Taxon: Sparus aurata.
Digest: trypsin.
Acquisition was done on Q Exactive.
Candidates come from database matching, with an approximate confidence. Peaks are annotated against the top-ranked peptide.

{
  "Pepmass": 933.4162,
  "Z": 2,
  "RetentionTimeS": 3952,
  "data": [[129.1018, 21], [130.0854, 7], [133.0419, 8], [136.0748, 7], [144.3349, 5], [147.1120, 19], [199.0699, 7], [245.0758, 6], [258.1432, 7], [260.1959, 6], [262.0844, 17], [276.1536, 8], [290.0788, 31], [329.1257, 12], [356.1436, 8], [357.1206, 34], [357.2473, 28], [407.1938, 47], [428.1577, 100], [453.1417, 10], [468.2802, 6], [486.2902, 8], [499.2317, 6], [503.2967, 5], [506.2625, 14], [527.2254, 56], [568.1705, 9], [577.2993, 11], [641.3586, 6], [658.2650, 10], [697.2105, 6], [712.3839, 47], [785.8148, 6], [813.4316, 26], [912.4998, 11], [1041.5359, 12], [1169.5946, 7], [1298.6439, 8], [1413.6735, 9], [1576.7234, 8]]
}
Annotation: y1-H2O (129.1018) | y1-NH3 (130.0854) | a1 (133.0419) | imm Y (136.0748) | y1 (147.1120) | int(DE) (245.0758) | y2 (260.1959) | a2 (262.0844) | b2 (290.0788) | int(PEE) (356.1436) | y3 (357.2473) | b3 (453.1417) | y4-H2O (468.2802) | y4 (486.2902) | b4 (568.1705) | b5 (697.2105) | y6 (712.3839) | y7 (813.4316) | y8 (912.4998) | y9 (1041.5359) | y10 (1169.5946) | y11 (1298.6439) | y12 (1413.6735) | y13 (1576.7234)
Best hit: C[Carbamidomethyl]EYDEQEVTPEEPLK
Est. probability: 90%
Explained intensity: 49%
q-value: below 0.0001
Protein: Drebrin-like b (DBNL, A0A671YCF7)
Taxon: Sparus aurata
Precursor neutral mass: 1864.818 Da
Order not shown by the fragments: C1-E2, P10-E11